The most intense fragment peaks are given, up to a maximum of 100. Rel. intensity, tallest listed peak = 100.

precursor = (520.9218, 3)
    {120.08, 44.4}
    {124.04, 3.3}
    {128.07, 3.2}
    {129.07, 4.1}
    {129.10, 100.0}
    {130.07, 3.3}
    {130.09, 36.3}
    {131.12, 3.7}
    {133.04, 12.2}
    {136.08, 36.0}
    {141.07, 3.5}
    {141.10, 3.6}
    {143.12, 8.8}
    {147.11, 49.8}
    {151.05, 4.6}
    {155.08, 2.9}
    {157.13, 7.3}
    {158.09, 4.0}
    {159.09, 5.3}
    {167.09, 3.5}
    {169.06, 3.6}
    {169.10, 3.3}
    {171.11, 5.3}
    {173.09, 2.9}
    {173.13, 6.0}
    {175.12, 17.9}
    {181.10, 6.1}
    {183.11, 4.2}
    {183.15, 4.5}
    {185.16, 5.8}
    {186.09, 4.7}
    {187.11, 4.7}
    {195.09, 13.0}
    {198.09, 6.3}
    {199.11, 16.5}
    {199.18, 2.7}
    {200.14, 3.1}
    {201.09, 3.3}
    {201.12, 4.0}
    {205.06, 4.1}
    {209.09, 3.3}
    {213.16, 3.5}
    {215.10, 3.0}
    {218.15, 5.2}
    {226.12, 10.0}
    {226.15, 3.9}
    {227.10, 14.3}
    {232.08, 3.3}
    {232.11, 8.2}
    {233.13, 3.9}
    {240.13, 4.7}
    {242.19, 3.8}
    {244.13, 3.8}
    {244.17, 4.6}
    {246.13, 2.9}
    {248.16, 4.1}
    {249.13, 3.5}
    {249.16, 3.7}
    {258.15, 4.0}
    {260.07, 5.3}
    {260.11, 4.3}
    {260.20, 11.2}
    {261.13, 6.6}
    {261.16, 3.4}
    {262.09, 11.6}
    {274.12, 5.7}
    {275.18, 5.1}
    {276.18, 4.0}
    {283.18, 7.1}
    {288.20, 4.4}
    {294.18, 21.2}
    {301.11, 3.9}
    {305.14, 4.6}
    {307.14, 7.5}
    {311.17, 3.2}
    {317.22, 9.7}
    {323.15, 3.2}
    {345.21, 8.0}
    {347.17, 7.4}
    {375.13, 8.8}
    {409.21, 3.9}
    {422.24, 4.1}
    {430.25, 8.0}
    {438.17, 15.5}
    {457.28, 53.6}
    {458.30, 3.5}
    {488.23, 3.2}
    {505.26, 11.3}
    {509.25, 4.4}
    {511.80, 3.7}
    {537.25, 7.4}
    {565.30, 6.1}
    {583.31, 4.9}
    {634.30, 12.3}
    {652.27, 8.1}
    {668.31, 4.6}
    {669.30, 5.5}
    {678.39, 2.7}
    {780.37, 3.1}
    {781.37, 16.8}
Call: HGQDVDKLC(+57.02)VDFK (prob. 99%)
Precursor error: +2.1 ppm | Bonds covered: 10 of 12 | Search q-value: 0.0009 | Precursor neutral mass: 1559.744 Da | Termini: one end was not made by the enzyme
Interpreted peaks:
F immonium: 120.08
y1-H2O: 129.10
y1-NH3: 130.09
C(cam) immonium: 133.04
y1: 147.11
a2: 167.09
b2: 195.09
y4-NH3(2+): 246.13
y2: 294.18
internal GQD: 301.11
b3-H2O: 305.14
b3: 323.15
internal C(+57.02)VD: 375.13
y3: 409.21
b4: 438.17
a5: 509.25
b5: 537.25
b11(2+): 634.30
b6: 652.27
y5: 668.31
b7: 780.37

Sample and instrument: Enzyme used for proteolysis: trypsin. Instrument used: Q Exactive. Fragmentation used: HCD.